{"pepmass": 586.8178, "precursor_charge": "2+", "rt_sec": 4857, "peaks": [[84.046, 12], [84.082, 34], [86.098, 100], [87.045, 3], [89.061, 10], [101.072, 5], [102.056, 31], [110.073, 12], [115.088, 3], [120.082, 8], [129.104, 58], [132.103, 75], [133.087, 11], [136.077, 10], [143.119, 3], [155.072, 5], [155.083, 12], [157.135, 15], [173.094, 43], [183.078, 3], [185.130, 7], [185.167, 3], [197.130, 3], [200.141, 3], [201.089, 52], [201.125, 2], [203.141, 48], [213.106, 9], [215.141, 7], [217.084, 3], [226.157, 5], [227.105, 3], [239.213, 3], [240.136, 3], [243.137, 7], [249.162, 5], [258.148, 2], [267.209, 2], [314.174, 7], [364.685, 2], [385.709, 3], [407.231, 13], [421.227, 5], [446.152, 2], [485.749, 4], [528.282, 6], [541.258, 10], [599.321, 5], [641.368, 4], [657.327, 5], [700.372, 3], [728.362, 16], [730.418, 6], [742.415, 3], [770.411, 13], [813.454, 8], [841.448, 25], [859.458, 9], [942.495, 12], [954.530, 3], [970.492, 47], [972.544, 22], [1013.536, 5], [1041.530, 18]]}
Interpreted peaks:
mz,ion
132.103,y1 +L
203.141,y2 +A
730.418,y6
859.458,y7 +E
972.544,y8 +L
201.089,b2 +AE
314.174,b3 +L
599.321,b5 +ER
728.362,b6 +E
364.685,b6^2
841.448,b7 +L
421.227,b7^2
970.492,b8 +E
485.749,b8^2
1041.530,b9 +A
185.130,y2-H2O
954.530,y8-H2O
183.078,b2-H2O
173.094,a2
700.372,a6
813.454,a7
942.495,a8
1013.536,a9
215.141,int EL-CO
243.137,int EL
528.282,int ELER
84.046,imm(E-H2O)
86.098,imm(L/I)
102.056,imm(E)
Potential peptides: {"AELERELEAL": 0.99}
Mods: none; Molecular formula: C50H85N13O19; Explained intensity: 67%; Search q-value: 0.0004; Protein match: Nestin (NES, P48681); Protein's organism: Homo sapiens; Order taken from the database: A1-E2

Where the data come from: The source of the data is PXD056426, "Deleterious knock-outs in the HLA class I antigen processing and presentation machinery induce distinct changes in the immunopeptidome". The biological material was derived from Homo sapiens. The sample: strain: HAP1; material: cultured cells; extract: HLA class I immunopeptides (W6/32 immunoprecipitation). No enzymatic digestion preceded the measurement of these peptides. Note that the data were acquired on Q Exactive HF with HCD fragmentation.